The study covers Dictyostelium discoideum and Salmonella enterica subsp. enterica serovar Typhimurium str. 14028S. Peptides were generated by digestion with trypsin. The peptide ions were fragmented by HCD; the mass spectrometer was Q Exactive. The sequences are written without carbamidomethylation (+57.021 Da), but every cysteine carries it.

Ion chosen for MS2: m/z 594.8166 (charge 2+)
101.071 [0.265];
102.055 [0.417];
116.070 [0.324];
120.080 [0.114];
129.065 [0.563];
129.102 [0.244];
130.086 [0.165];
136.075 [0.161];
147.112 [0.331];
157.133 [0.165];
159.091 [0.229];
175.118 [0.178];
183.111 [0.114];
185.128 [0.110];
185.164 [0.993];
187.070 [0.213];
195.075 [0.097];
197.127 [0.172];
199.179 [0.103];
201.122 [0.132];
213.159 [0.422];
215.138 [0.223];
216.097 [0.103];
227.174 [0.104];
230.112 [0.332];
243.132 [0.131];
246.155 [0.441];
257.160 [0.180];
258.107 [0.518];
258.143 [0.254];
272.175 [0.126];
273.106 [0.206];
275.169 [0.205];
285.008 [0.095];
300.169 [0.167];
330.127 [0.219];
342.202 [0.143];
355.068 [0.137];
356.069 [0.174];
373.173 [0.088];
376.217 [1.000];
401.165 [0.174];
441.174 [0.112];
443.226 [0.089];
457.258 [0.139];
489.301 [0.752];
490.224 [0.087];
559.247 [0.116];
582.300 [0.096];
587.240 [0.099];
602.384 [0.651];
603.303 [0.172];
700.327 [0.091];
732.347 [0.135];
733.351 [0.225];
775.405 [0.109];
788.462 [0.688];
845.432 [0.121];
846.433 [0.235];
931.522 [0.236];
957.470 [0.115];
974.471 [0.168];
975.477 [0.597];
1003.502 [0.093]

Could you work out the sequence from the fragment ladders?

For precursor m/z 594.8166 and charge 2+: neutral mass 1187.619 Da.

y ions, from the C-terminus, starting at water plus a proton (19.018):
y1 147.112: +128.094 = K
y2 275.169: +128.057 = Q
y3 376.217: +101.048 = T
y4 489.301: +113.084 = L/I
y5 602.384: +113.083 = L/I
y6 788.462: +186.078 = W
y7 931.522: +143.060 = E(+14.02)
Subtracting the last y ion from MH+: 257.10 = possibly A + W, or E + Q

The b ions, taken from the N-terminus, build up from a proton (1.007):
b? 129.065: +128.058 = possibly Q, or A + G
b? 258.107: +129.042 = E
b? 401.165: +143.058 = E(+14.02)
b? 587.240: +186.075 = W
b? 700.327: +113.087 = L/I

What the steps support is [128.058 Da]EE(me)WLLTQK; they leave the rest open. L is written for L/I.

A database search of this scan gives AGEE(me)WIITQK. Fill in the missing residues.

128.058 Da is AG, whose residues add up to 128.059.
Whole peptide: calculated 1187.619 Da, measured 1187.619.

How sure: 0.90
Annotation:
376.217: y(3)
489.301: y(4)
788.462: y(6)
602.384: y(5)
129.065: b(2)
258.107: b(3)
102.055: imm(E)
230.112: a(3)
147.112: y(1)
101.071: a(2)
258.143: y(2)-NH3
129.102: y(1)-H2O
931.522: y(7)
159.091: imm(W)
215.138: int. IT
330.127: int. GEE(me)
187.070: int. GE
273.106: int. EE(me)
275.169: y(2)
257.160: y(2)-H2O
401.165: b(4)
197.127: int. IT-H2O
300.169: int. WI
130.086: y(1)-NH3
457.258: y(7)-H2O++
272.175: int. WI-CO
559.247: a(5)
227.174: int. II
199.179: int. II-CO
587.240: b(5)
700.327: b(6)
443.226: int. E(me)WI